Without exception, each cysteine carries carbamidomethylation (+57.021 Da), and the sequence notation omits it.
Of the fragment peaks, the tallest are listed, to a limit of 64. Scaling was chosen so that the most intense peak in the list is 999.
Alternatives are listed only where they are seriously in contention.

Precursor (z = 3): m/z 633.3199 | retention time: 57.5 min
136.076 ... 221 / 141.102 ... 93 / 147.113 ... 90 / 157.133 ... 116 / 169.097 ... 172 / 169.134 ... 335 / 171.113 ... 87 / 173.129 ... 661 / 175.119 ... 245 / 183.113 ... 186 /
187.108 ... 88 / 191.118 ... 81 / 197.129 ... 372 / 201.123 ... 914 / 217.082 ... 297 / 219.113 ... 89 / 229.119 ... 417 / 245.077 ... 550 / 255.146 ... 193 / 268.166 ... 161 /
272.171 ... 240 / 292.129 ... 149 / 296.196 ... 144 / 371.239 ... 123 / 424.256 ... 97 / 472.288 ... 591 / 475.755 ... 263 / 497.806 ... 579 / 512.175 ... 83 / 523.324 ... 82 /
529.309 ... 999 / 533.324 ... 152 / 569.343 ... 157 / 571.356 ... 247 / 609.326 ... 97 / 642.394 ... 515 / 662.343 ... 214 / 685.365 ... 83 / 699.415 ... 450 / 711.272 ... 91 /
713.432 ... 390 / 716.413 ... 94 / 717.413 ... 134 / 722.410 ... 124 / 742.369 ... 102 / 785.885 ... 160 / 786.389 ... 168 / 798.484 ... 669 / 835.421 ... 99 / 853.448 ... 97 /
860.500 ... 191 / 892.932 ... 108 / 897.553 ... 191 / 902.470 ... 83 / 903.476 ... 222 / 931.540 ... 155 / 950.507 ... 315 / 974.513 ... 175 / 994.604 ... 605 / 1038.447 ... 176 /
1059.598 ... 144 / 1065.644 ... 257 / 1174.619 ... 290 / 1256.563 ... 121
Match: LDVSDGHN[+0.9840]QAFALGTVPR 98%
Formula: C82H128N24O28; Calculated monoisotopic mass: 1896.9330 Da; Precursor error: +2.6 ppm; Share of listed intensity explained: 40%; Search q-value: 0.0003; From protein: PEGA domain-containing protein (MXAN_5743, Q1D0E3); Residues: 337-354; Order not shown by the fragments: D5-H7
Fragment ions:
mz,ion
175.119,y1
201.123,a2
229.119,b2
255.146,y2-NH3
272.171,y2
371.239,y3
472.288,y4
529.309,y5
642.394,y6
713.432,y7
742.369,y14++
785.885,y15++
786.389,y15++ M+1
835.421,y16++
860.500,y8
892.932,y17++
931.540,y9
1038.447,b10
1059.598,y10
1174.619,y11
1256.563,b12

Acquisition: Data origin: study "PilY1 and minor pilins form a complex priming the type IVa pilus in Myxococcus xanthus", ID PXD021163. Organism(s): Myxococcus xanthus DK 1622. Conditions of this sample: strain: DK1622 derivative. Cleaved with trypsin. Data were collected on Q Exactive.